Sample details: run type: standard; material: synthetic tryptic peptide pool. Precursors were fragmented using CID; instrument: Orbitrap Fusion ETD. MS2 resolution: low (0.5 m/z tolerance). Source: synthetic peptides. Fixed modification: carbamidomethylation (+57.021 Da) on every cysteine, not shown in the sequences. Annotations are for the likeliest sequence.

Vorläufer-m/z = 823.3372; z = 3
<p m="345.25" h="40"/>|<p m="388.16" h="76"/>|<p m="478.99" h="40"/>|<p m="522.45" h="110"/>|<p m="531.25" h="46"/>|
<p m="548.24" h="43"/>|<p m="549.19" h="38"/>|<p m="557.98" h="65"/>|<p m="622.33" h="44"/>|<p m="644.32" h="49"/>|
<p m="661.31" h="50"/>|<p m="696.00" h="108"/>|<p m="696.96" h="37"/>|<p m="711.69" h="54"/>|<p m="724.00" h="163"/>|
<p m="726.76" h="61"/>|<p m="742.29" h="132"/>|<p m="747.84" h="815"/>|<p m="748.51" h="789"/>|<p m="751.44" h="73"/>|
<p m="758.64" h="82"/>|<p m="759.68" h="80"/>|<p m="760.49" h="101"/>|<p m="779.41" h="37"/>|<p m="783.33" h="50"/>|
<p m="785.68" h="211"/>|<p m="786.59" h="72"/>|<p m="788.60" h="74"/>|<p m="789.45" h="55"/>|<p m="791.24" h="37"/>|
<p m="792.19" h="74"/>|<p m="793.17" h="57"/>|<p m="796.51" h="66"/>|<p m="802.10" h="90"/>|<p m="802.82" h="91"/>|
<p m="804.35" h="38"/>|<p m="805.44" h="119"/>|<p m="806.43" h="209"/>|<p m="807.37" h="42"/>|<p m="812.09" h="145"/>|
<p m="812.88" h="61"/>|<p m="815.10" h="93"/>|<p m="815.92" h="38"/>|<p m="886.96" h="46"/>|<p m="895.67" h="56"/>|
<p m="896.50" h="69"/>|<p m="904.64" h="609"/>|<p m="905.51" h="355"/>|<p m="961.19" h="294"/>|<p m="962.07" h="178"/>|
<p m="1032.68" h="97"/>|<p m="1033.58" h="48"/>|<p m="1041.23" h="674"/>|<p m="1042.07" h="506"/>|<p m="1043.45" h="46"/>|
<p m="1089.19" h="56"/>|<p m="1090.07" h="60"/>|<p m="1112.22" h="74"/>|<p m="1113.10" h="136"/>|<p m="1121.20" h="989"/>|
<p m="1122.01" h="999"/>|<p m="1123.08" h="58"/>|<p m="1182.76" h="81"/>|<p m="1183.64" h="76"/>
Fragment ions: y(18)^2 at 1121.20 | y(18)^3 or b(12)-H2O^2 at 747.84 | y(17)^2 at 1041.23 | y(15)^2 at 904.64 | y(16)^2 at 961.19 | y(19)^3 at 785.68 | y(9)^2 at 522.45 | y(12)^2 at 696.00 | b(3) at 388.16 | y(7) at 796.51 | y(10)^2 at 557.98 | b(5) at 661.31 | b(5)-NH3 at 644.32 | y(9) at 1043.45 | y(11)^2 at 622.33 | b(4) at 548.24 | y(3) at 345.25 | b(6)-NH3 at 804.35
Peptide: NLCCLCEQM(ox)EASCQHADVAR
Match confidence: 99%
Mods: oxidation on M9
Elemental formula: C94H154N32O36S5
Precursor mass error: +3.7 ppm
Share of listed intensity explained: 42%
Bonds covered: 11 of 19
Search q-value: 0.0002
Measured neutral mass: 2466.990 Da
Stretches of unproven order: C6-Q8, S12-C13, Q14-D17, V18-R20